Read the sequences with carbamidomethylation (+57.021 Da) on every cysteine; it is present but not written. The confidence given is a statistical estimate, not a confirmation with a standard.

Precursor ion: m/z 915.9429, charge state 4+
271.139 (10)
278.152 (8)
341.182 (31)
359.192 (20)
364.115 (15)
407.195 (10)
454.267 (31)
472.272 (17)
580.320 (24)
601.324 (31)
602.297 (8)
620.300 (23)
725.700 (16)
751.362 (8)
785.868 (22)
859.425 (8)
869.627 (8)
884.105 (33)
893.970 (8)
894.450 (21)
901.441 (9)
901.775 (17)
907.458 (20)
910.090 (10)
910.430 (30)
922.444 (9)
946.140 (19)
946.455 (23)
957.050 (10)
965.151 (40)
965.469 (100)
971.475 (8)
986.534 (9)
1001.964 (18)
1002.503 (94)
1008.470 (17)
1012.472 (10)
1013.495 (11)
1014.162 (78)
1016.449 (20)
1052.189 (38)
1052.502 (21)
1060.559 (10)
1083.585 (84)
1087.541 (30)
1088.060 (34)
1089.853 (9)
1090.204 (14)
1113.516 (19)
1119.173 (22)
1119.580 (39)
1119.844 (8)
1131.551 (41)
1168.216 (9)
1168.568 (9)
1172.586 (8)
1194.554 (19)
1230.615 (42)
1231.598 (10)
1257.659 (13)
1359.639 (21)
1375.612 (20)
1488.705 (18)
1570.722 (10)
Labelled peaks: y2 (278.152); y3 (407.195); y9 (1016.449); y23+++ (884.105); y25+++ (946.140); y26+++ (965.151); y27+++ (1014.162); y29+++ (1089.853); b6 (620.300); b29+++ (1052.189); y20-NH3++ (1168.568); b6-H2O (602.297)
Peptide: SAFSNLFGGEPLSYTRFSLARQVDGDNSHVEMK as its M+1 isotope
Assignment confidence: low
Other possibilities: SAFSNLFGGEPLSYTRFSLARQ[Deamidated]VDGDNSHVEMK [very low]
Either deamidation, or the instrument picked a heavier isotope.
Neutral mass: 3659.742 Da (M+1 peak)

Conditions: The sample comes from Homo sapiens. Sample conditions: strain: U2OS; treatment: hydroxyurea; time: 24 h; extract: His10-SUMO-2 conjugate purification (denaturing). Digestion protease: trypsin. Fragmentation technique: HCD.